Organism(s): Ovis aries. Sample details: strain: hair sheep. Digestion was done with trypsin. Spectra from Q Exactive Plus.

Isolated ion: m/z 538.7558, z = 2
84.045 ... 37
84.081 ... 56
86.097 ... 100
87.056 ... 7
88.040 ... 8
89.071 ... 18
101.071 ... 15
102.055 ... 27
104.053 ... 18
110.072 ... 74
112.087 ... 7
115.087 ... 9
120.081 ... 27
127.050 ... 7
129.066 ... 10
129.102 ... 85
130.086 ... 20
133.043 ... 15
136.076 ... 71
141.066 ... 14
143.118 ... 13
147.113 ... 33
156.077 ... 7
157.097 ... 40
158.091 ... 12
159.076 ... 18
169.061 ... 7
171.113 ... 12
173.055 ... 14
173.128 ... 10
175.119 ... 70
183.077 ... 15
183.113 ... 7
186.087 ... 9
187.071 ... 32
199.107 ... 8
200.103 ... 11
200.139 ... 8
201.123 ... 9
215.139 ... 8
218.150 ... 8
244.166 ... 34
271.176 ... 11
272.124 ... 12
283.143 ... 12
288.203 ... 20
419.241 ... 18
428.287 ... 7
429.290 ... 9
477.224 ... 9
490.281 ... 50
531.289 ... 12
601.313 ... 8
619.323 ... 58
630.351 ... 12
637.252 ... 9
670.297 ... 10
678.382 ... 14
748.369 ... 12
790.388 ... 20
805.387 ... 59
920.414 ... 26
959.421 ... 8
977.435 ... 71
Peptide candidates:
1) VGDGEEAMLR [99%]
Calculated mass: 1075.4968 Da
Mass error: +0.2 ppm
Bond coverage: 9 of 9
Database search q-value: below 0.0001
Protein: Fibronectin type III domain containing 8 (FNDC8, A0AC11C2K9)
Protein's organism: Ovis aries
Order not shown by the fragments: none
Peaks accounted for:
84.045 ... 37 = immonium E-H2O
84.081 ... 56 = ?
86.097 ... 100 = immonium L/I
87.056 ... 7 = ?
88.040 ... 8 = immonium D
89.071 ... 18 = ?
101.071 ... 15 = ?
102.055 ... 27 = immonium E
104.053 ... 18 = immonium M
110.072 ... 74 = ?
112.087 ... 7 = immonium R-NH3
115.087 ... 9 = ?
120.081 ... 27 = ?
127.050 ... 7 = ?
129.066 ... 10 = ?
129.102 ... 85 = a2
130.086 ... 20 = ?
133.043 ... 15 = ?
136.076 ... 71 = ?
141.066 ... 14 = ?
143.118 ... 13 = ?
147.113 ... 33 = ?
156.077 ... 7 = ?
157.097 ... 40 = b2
158.091 ... 12 = y1-NH3
159.076 ... 18 = internal GE-CO
169.061 ... 7 = internal GE-H2O
171.113 ... 12 = ?
173.055 ... 14 = internal GD
173.128 ... 10 = ?
175.119 ... 70 = y1
183.077 ... 15 = ?
183.113 ... 7 = ?
186.087 ... 9 = ?
187.071 ... 32 = internal GE
199.107 ... 8 = ?
200.103 ... 11 = ?
200.139 ... 8 = ?
201.123 ... 9 = ?
215.139 ... 8 = ?
218.150 ... 8 = ?
244.166 ... 34 = ?
271.176 ... 11 = y2-NH3
272.124 ... 12 = b3
283.143 ... 12 = ?
288.203 ... 20 = y2
419.241 ... 18 = y3
428.287 ... 7 = ?
429.290 ... 9 = ?
477.224 ... 9 = ?
490.281 ... 50 = y4
531.289 ... 12 = ?
601.313 ... 8 = y5-H2O
619.323 ... 58 = y5
630.351 ... 12 = ?
637.252 ... 9 = ?
670.297 ... 10 = ?
678.382 ... 14 = ?
748.369 ... 12 = y6
790.388 ... 20 = ?
805.387 ... 59 = y7
920.414 ... 26 = y8
959.421 ... 8 = y9-H2O
977.435 ... 71 = y9